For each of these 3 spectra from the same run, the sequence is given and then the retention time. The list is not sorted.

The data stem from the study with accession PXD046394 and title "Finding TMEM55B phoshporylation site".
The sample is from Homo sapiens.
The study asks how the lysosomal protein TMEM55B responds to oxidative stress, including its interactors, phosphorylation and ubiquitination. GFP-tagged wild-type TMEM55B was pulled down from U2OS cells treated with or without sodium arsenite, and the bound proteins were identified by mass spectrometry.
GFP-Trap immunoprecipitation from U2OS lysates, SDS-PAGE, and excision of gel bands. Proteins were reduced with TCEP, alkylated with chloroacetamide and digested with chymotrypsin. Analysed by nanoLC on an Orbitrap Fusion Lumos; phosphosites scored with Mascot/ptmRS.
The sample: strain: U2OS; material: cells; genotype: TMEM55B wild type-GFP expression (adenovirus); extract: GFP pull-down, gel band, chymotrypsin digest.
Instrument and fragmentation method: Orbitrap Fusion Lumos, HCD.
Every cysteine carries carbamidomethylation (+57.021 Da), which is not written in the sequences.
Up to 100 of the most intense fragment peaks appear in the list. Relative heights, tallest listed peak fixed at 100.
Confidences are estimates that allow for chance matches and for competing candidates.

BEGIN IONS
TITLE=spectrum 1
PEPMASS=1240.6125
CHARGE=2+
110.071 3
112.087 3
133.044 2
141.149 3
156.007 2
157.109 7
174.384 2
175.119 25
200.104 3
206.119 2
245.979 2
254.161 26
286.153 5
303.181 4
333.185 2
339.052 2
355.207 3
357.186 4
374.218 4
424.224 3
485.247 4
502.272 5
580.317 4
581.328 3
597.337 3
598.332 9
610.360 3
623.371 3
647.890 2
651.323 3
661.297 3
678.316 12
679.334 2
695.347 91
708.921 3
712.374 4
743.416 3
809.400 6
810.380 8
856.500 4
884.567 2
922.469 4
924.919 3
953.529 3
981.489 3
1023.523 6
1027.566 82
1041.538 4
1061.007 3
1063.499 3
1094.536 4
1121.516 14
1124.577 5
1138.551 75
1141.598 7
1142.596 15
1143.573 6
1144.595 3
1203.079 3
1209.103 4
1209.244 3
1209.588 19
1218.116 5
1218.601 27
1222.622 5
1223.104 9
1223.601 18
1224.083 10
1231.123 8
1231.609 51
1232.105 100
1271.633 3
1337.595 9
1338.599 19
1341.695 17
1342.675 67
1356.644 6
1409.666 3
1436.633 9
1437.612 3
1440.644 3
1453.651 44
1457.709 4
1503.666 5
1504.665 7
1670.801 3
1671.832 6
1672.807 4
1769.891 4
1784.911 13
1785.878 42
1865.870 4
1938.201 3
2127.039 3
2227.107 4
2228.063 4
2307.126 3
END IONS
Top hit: RPTPQDNLTDAEN(deam)GNIQLQAQR, confident
Fragment matches:
* 112.087 = R-NH3 immonium
* 157.109 = y1-H2O
* 175.119 = y1
* 200.104 = int. QA
* 254.161 = b2
* 286.153 = y2-NH3
* 303.181 = y2
* 355.207 = b3
* 357.186 = y3-NH3
* 374.218 = y3
* 485.247 = y4-NH3
* 502.272 = y4
* 580.317 = b5
* 598.332 = y5-NH3
* 661.297 = b12-NH3(2+)
* 678.316 = b6-NH3
* 695.347 = b6
* 743.416 = y6
* 809.400 = b7
* 856.500 = y7
* 922.469 = b8
* 924.919 = b17-NH3(2+)
* 953.529 = y8-NH3
* 1023.523 = b9
* 1027.566 = y9
* 1063.499 = y19(2+)
* 1121.516 = b10-NH3
* 1138.551 = b10
* 1142.596 = y10
* 1209.588 = b11
* 1231.609 = prec-H2O(2+)
* 1232.105 = prec-NH3(2+)
* 1271.633 = y11
* 1342.675 = y12
* 1436.633 = b13-NH3
* 1453.651 = b13
* 1457.709 = y13
* 1671.832 = y15
* 1785.878 = y16
* 1865.870 = b17
RT (min): 26.4

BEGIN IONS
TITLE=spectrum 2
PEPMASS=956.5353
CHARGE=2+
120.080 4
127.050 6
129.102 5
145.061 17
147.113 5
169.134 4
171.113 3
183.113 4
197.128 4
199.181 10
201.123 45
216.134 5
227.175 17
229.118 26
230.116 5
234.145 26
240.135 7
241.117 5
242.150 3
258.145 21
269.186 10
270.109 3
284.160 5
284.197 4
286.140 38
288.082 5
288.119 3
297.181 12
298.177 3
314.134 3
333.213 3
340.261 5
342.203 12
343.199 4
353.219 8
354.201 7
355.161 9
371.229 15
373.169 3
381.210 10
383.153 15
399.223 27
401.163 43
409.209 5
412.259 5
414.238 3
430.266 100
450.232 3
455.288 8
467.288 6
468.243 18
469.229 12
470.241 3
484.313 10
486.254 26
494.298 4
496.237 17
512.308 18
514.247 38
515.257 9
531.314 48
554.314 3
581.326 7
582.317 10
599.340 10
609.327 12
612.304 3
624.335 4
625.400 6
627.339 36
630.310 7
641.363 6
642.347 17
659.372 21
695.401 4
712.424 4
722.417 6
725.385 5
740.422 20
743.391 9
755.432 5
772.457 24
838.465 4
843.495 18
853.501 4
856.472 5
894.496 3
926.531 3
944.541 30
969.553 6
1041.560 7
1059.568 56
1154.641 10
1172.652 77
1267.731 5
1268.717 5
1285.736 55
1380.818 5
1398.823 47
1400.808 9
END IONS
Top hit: DLN(deam)GILLLDTALQTPVSK, probable
Fragment matches:
* 129.102 = y1-H2O
* 147.113 = y1
* 169.134 = int. PV-CO
* 171.113 = int. GI
* 197.128 = int. PV
* 199.181 = int. IL-CO
* 201.123 = a2
* 216.134 = y2-H2O
* 227.175 = int. IL
* 229.118 = b2
* 234.145 = y2
* 242.150 = int. LQ
* 270.109 = int. DTA-H2O
* 284.160 = int. PVS
* 284.197 = int. GIL
* 286.140 = int. LN(deam)G
* 288.119 = int. DTA
* 298.177 = int. TPV
* 333.213 = y3
* 340.261 = int. ILL
* 342.203 = int. LLD
* 343.199 = int. LQT
* 373.169 = a4
* 383.153 = b4-H2O
* 399.223 = int. LN(deam)GI
* 401.163 = b4
* 412.259 = y4-H2O
* 414.238 = int. TALQ
* 430.266 = y4
* 455.288 = int. LLLD
* 486.254 = a5
* 496.237 = b5-H2O
* 514.247 = b5
* 531.314 = y5
* 599.340 = a6
* 609.327 = b6-H2O
* 627.339 = b6
* 641.363 = y6-H2O
* 642.347 = y6-NH3
* 659.372 = y6
* 712.424 = a7
* 740.422 = b7
* 755.432 = y7-NH3
* 772.457 = y7
* 843.495 = y8
* 853.501 = b8
* 926.531 = y9-H2O
* 944.541 = y9
* 1041.560 = y10-H2O
* 1059.568 = y10
* 1154.641 = y11-H2O
* 1172.652 = y11
* 1267.731 = y12-H2O
* 1268.717 = y12-NH3
* 1285.736 = y12
* 1380.818 = y13-H2O
* 1398.823 = y13
RT (min): 42.1

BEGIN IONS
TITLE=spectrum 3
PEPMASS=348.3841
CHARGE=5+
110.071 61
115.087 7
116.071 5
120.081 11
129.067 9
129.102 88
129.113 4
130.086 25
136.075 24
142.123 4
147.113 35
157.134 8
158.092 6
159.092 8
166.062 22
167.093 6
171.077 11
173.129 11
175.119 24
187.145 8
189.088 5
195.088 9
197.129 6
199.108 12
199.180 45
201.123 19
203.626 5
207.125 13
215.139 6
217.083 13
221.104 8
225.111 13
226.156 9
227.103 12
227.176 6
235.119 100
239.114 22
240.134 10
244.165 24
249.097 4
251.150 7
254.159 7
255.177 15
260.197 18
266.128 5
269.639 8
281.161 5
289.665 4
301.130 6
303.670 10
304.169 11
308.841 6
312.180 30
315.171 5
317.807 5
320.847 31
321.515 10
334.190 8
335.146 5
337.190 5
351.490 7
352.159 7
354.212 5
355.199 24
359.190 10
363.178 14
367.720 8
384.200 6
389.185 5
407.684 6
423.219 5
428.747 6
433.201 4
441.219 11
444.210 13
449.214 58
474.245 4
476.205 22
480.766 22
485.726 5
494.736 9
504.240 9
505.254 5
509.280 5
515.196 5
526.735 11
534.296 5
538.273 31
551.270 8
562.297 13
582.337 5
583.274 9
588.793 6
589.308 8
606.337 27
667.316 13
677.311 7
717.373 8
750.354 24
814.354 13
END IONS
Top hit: PHVDITDPEKPHQPK, confident
Fragment matches:
* 110.071 = H immonium
* 129.102 = y1-H2O
* 130.086 = y1-NH3
* 147.113 = y1
* 207.125 = a2
* 225.111 = b4(2+)
* 226.156 = y2-H2O
* 235.119 = b2
* 244.165 = y2
* 303.670 = y5(2+)
* 320.847 = y8(3+)
* 334.190 = b3
* 352.159 = int. HVD
* 354.212 = y3-H2O
* 355.199 = y3-NH3
* 359.190 = y9(3+)
* 363.178 = int. PHQ
* 367.720 = y6(2+)
* 449.214 = b4
* 480.766 = y8(2+)
* 509.280 = y4
* 538.273 = y9(2+)
* 562.297 = b5
* 588.793 = y10(2+)
* 589.308 = y5-NH3
* 606.337 = y5
RT (min): 20.3